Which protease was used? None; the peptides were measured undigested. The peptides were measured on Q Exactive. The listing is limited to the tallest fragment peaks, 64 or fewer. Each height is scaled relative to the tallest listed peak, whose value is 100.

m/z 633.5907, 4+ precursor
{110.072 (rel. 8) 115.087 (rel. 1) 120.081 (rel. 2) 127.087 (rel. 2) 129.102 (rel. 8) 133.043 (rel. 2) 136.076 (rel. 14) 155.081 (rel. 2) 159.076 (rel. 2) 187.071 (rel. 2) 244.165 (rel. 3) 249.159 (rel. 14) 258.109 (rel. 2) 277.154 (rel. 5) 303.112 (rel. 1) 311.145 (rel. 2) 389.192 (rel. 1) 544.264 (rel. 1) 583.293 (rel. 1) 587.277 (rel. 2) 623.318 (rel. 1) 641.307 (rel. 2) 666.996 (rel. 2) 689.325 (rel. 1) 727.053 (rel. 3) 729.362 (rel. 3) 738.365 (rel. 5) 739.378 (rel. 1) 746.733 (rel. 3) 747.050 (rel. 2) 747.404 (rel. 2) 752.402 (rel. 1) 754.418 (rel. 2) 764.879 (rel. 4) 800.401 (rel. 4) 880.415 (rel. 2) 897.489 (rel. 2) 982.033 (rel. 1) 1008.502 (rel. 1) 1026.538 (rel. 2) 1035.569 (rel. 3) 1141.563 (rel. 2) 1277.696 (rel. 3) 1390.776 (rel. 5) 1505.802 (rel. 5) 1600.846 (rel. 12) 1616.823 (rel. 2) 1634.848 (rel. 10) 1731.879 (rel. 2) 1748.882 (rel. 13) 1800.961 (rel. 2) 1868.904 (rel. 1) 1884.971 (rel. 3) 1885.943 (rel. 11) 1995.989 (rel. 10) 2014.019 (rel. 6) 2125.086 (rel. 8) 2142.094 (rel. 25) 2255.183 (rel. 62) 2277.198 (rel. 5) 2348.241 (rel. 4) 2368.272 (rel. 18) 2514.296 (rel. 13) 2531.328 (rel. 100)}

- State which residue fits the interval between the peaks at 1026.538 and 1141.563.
  A difference of 115.025 is observed; it matches aspartate (D), residue mass 115.027.

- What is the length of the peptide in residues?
  It contains 20 residues.

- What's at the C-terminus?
  E (glutamate).

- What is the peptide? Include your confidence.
  * YLIKQHNEDILEYKRRNGLE: 0.99

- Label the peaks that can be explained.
  110.072  immonium H
136.076  immonium Y
249.159  a2
277.154  b2
752.402  y18+++
897.489  b7
1026.538  b8
1035.569  y8
1141.563  b9
1277.696  y10
1390.776  y11
1505.802  y12
1616.823  y13-H2O
1634.848  y13
1731.879  y14-NH3
1748.882  y14
1868.904  y15-NH3
1885.943  y15
1995.989  y16-H2O
2014.019  y16
2125.086  y17-NH3
2142.094  y17
2255.183  y18
2368.272  y19
2531.328  precursor

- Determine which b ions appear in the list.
  b2, b7, b8 and b9.